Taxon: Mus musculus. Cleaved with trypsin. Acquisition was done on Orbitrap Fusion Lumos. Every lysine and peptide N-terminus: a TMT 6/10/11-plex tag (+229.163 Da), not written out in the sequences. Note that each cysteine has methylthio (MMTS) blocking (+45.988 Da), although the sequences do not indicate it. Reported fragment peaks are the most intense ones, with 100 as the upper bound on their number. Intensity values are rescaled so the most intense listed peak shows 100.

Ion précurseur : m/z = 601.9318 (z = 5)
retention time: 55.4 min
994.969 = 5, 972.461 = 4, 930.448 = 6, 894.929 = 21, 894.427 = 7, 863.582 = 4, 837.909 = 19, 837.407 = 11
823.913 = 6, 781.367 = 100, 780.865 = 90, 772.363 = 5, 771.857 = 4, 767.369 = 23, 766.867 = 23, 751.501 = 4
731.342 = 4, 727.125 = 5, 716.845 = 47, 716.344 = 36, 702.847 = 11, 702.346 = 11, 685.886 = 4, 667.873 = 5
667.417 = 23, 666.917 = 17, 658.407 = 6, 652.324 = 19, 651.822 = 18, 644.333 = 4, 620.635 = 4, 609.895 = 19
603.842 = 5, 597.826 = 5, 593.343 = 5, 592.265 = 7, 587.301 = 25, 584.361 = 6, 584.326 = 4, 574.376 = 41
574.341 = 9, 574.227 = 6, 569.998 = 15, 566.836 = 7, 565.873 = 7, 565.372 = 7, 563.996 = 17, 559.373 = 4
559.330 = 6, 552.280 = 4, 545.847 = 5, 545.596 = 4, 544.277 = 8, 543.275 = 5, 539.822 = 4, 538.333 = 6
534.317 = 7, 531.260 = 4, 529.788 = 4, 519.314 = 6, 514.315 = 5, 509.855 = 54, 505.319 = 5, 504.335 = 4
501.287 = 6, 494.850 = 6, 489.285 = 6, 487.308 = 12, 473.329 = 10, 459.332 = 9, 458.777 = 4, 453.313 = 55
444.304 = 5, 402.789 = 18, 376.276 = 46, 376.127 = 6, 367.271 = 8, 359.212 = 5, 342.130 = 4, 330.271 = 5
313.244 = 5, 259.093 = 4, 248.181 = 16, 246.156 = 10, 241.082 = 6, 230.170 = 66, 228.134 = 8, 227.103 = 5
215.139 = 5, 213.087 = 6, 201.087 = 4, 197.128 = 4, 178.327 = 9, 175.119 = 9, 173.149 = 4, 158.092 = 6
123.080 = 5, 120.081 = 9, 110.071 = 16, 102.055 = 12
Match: ELTERAEDEEEINAELTAKK
Confidence: 99%
Modified residues: only the fixed ones
Mass error: +1.8 ppm
Matched intensity: 61%
Cleavages seen: 14 of 19
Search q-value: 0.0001
From protein: Myosin-4 (Myh4, Q5SX39)
Stretches of unproven order: L2-E7
Annotated peaks:
102.055  imm. E
230.170  whole tag
359.212  b1+
367.271  y2++
376.276  y1+
402.789  y3++
444.304  a2+
453.313  y4++
509.855  y5++
529.788  b7++
565.372  y6-H2O++
565.873  y6-H2O++ isotope
574.376  y6++
587.301  b8++
609.895  y7++
651.822  b9++
652.324  b9++ isotope
658.407  y8-NH3++
666.917  y8++
667.417  y8++ isotope
716.344  b10++
716.845  b10++ isotope
771.857  b11-H2O++
772.363  b11-H2O++ isotope
780.865  b11++
781.367  b11++ isotope
837.407  b12++
837.909  b12++ isotope
894.427  b13++